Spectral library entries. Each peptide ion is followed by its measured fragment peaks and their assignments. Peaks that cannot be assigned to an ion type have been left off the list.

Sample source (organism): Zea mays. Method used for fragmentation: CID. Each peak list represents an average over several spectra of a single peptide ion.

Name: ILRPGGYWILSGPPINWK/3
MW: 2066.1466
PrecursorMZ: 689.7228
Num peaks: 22
377.709 10 y6++
383.270 5 b3
447.227 8 y3
472.254 22 b8++
506.276 8 y9++
528.795 31 b9++
585.335 22 b10++
628.852 16 b11++
648.357 13 b12-H2O++
657.363 27 y5
683.711 7 p-H2O+++
754.413 78 y6
757.424 37 b7
811.434 68 y7
880.452 6 y8-H2O
898.466 100 y8
1011.548 42 y9
1028.589 6 a9
1056.585 44 b9
1124.631 6 y10
1169.669 6 b10
1313.725 4 b12
ID confidence: confident

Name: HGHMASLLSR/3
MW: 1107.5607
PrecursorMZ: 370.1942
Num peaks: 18
195.084 15 b2
262.149 13 y2
290.109 5 internal MAS
314.130 83 b3-H2O
332.141 68 b3
358.202 10 y3-NH3
375.228 45 y3
435.181 5 a4
463.181 14 b4
488.313 36 y4
534.212 7 b5
557.332 17 y5-H2O
575.343 100 y5
603.237 11 b6-H2O
621.249 7 b6
628.373 14 y6-H2O
646.375 47 y6
777.419 12 y7
ID confidence: confident